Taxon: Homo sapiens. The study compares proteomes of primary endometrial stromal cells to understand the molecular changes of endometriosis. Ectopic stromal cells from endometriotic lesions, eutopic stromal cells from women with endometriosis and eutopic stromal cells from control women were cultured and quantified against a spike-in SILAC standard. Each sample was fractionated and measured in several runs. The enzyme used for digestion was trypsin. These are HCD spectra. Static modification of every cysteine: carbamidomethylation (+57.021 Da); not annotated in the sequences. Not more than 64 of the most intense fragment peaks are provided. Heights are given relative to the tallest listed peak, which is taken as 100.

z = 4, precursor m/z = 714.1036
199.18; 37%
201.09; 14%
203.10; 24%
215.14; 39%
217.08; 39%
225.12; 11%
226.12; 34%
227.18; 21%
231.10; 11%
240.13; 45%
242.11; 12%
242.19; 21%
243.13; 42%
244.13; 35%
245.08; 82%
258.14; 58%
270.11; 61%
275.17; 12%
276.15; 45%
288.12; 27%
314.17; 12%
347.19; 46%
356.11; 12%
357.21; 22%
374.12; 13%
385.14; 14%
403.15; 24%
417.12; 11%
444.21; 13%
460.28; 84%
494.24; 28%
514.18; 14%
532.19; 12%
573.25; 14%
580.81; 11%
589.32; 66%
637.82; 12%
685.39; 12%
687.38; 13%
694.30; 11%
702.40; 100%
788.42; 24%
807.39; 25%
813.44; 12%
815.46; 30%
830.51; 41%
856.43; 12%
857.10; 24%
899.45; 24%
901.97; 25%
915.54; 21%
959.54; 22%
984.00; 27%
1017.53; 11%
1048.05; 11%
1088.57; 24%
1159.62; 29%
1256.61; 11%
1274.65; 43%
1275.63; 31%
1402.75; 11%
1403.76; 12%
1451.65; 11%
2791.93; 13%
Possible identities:
1. GTEDELDKYSEALKDAQ(deam)EKLELAEK (prob. 99%)
PTMs: deamidation on Q17 | Error: +1.3 ppm | Bond coverage: 15 of 24 | Order not shown by the fragments: G1-E3, L6-Y9, S10-L13, E24-K25
Fragment ions:
199.18; 37% ?
201.09; 14% internal EA
203.10; 24% internal TE-CO
215.14; 39% internal EL-CO
217.08; 39% internal SE
225.12; 11% internal EL-H2O
226.12; 34% ?
227.18; 21% ?
231.10; 11% internal TE
240.13; 45% ?
242.11; 12% ?
242.19; 21% internal LK
243.13; 42% internal EL
244.13; 35% internal DK
245.08; 82% internal ED
258.14; 58% y2-H2O
270.11; 61% b3-H2O
275.17; 12% ?
276.15; 45% y2
288.12; 27% b3
314.17; 12% internal EAL
347.19; 46% y3
356.11; 12% internal EDE-H2O
357.21; 22% internal LDK
374.12; 13% internal EDE
385.14; 14% b4-H2O
403.15; 24% b4
417.12; 11% ?
444.21; 13% internal KDAQ(deam)
460.28; 84% y4
494.24; 28% ?
514.18; 14% b5-H2O
532.19; 12% b5
573.25; 14% ?
580.81; 11% ?
589.32; 66% y5
637.82; 12% y11++
685.39; 12% ?
687.38; 13% ?
694.30; 11% ?
702.40; 100% y6
788.42; 24% ?
807.39; 25% ?
813.44; 12% ?
815.46; 30% ?
830.51; 41% y7
856.43; 12% ?
857.10; 24% ?
899.45; 24% ?
901.97; 25% y16++
915.54; 21% ?
959.54; 22% y8
984.00; 27% ?
1017.53; 11% ?
1048.05; 11% ?
1088.57; 24% y9
1159.62; 29% y10
1256.61; 11% ?
1274.65; 43% y11
1275.63; 31% ?
1402.75; 11% y12
1403.76; 12% y12 isotope
1451.65; 11% b13
2791.93; 13% ?